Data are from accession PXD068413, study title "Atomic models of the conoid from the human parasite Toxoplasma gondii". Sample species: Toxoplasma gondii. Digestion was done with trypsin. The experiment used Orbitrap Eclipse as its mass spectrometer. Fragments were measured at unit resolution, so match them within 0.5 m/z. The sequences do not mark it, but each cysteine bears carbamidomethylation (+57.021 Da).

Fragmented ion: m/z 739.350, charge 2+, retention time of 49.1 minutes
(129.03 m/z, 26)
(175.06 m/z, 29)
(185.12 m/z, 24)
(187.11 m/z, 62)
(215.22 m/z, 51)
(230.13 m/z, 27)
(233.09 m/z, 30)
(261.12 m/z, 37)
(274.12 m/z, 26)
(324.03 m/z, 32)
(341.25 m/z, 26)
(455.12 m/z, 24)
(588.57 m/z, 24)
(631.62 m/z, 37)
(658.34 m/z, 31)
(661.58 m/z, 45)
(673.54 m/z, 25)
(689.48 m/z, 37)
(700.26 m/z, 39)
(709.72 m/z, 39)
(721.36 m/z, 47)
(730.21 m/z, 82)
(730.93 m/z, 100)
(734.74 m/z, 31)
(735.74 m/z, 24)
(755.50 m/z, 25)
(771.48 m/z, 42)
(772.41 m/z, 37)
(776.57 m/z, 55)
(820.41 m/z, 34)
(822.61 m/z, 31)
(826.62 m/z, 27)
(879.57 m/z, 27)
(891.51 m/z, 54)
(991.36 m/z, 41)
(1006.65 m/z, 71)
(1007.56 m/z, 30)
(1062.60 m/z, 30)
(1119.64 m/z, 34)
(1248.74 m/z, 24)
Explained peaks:
- 175.06: y(1) +R
- 588.57: y(4) +QVW
- 689.48: y(5) +T
- 776.57: y(6) +S
- 891.51: y(7) +D
- 1006.65: y(8) +D
- 1119.64: y(9) +L
- 1248.74: y(10) +E
- 230.13: b(2) +QT
- 341.25: b(3)-H2O
- 730.21: prec-H2O^2+
- 1007.56: y(8) iso1
Leading candidate: QTELDDSTQVWR
Assignment confidence: 99%
Competing matches: none
Formula: C62H96N18O24
Share of listed intensity explained: 33%
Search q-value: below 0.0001
Species: Toxoplasma gondii